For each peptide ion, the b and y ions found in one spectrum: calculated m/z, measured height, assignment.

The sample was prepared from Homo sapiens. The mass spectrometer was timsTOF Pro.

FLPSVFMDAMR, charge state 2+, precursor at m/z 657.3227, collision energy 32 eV
    Mz 492.223; int 48; id y4
    Mz 623.264; int 41; id y5
    Mz 770.332; int 85; id y6
    Mz 869.401; int 52; id y7
    Mz 956.433; int 37; id y8
    Mz 1053.486; int 100; id y9

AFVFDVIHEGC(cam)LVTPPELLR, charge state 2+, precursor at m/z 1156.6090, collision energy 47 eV
    Mz 627.382; int 42; id y5
    Mz 679.345; int 75; id b6
    Mz 724.435; int 15; id y6
    Mz 825.483; int 19; id y7
    Mz 924.551; int 33; id y8
    Mz 1254.688; int 100; id y11

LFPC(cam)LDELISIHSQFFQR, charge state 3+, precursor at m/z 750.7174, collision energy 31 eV
    Mz 261.160; int 48; id b2
    Mz 475.236; int 100; id y7²⁺
    Mz 531.778; int 28; id y8²⁺
    Mz 575.294; int 45; id y9²⁺
    Mz 688.378; int 52; id y11²⁺
    Mz 725.373; int 39; id y5
    Mz 746.354; int 32; id b6
    Mz 752.899; int 68; id y12²⁺
    Mz 810.412; int 24; id y13²⁺
    Mz 812.405; int 25; id y6
    Mz 866.954; int 10; id y14²⁺
    Mz 946.970; int 11; id y15²⁺
    Mz 949.464; int 43; id y7
    Mz 995.496; int 49; id y16²⁺
    Mz 1062.548; int 11; id y8
    Mz 1069.030; int 25; id y17²⁺

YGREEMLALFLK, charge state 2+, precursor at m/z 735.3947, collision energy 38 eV
    Mz 260.197; int 74; id y2
    Mz 377.193; int 43; id b3
    Mz 407.265; int 100; id y3
    Mz 506.236; int 31; id b4
    Mz 591.386; int 50; id y5
    Mz 635.278; int 51; id b5
    Mz 766.319; int 13; id b6
    Mz 950.440; int 14; id b8
    Mz 1063.524; int 55; id b9
    Mz 1093.596; int 53; id y9
    Mz 1210.593; int 65; id b10

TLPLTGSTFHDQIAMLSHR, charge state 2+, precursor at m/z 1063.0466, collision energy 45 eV
    Mz 312.178; int 100; id y2
    Mz 312.192; int 73; id b3
    Mz 399.210; int 83; id y3
    Mz 425.276; int 27; id b4
    Mz 512.294; int 23; id y4
    Mz 583.345; int 58; id b6
    Mz 643.334; int 67; id y5
    Mz 714.372; int 22; id y6
    Mz 771.425; int 12; id b8
    Mz 827.456; int 57; id y7
    Mz 955.514; int 10; id y8
    Mz 1055.552; int 24; id b10
    Mz 1070.541; int 55; id y9
    Mz 1207.600; int 47; id y10
    Mz 1354.668; int 10; id y11
    Mz 1542.748; int 10; id y13

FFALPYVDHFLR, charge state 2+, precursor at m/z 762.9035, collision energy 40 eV
    Mz 295.144; int 100; id b2
    Mz 366.181; int 78; id b3
    Mz 435.271; int 50; id y3
    Mz 479.265; int 29; id b4
    Mz 572.330; int 88; id y4
    Mz 576.318; int 11; id b5
    Mz 687.357; int 42; id y5
    Mz 739.381; int 13; id b6
    Mz 786.426; int 89; id y6
    Mz 838.450; int 5; id b7
    Mz 949.489; int 39; id y7
    Mz 1046.542; int 79; id y8
    Mz 1159.626; int 22; id y9
    Mz 1230.663; int 15; id y10

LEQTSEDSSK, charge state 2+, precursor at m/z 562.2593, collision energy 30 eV
    Mz 234.145; int 41; id y2
    Mz 321.177; int 80; id y3
    Mz 371.193; int 56; id b3
    Mz 436.204; int 66; id y4
    Mz 565.246; int 37; id y5
    Mz 652.278; int 100; id y6
    Mz 753.326; int 93; id y7
    Mz 881.385; int 16; id y8

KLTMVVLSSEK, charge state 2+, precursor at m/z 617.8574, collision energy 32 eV
    Mz 450.219; int 82; id y4
    Mz 563.304; int 71; id y5
    Mz 573.343; int 100; id b5
    Mz 662.372; int 88; id y6
    Mz 761.440; int 96; id y7
    Mz 892.481; int 96; id y8
    Mz 993.529; int 92; id y9
    Mz 1106.613; int 47; id y10

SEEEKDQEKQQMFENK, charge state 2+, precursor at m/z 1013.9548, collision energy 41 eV
    Mz 346.124; int 62; id b3
    Mz 390.198; int 52; id y3
    Mz 475.167; int 100; id b4
    Mz 537.267; int 45; id y4
    Mz 603.262; int 32; id b5
    Mz 718.289; int 65; id b6
    Mz 796.366; int 15; id y6
    Mz 924.424; int 39; id y7
    Mz 975.390; int 73; id b8
    Mz 1052.519; int 58; id y8
    Mz 1231.544; int 73; id b10

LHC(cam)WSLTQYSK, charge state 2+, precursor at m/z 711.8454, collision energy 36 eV
    Mz 234.145; int 65; id y2
    Mz 411.181; int 48; id b3
    Mz 525.267; int 90; id y4
    Mz 626.314; int 100; id y5
    Mz 1012.510; int 62; id y8
    Mz 1172.541; int 90; id y9

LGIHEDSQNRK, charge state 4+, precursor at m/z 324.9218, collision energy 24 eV
    Mz 303.214; int 73; id y2
    Mz 333.166; int 63; id b6²⁺
    Mz 417.257; int 100; id y3
    Mz 438.712; int 40; id y7²⁺
    Mz 507.242; int 34; id y8²⁺
    Mz 545.315; int 54; id y4
    Mz 550.298; int 19; id b5
    Mz 632.347; int 87; id y5
    Mz 747.374; int 58; id y6
    Mz 876.417; int 45; id y7
    Mz 880.416; int 28; id b8

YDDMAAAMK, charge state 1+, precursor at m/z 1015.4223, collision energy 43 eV
    Mz 278.153; int 82; id y2
    Mz 349.190; int 27; id y3
    Mz 394.124; int 83; id b3
    Mz 420.228; int 47; id y4
    Mz 491.265; int 12; id y5
    Mz 525.165; int 52; id b4
    Mz 596.202; int 78; id b5
    Mz 622.305; int 27; id y6
    Mz 667.239; int 45; id b6
    Mz 737.332; int 46; id y7
    Mz 738.276; int 100; id b7
    Mz 869.317; int 59; id b8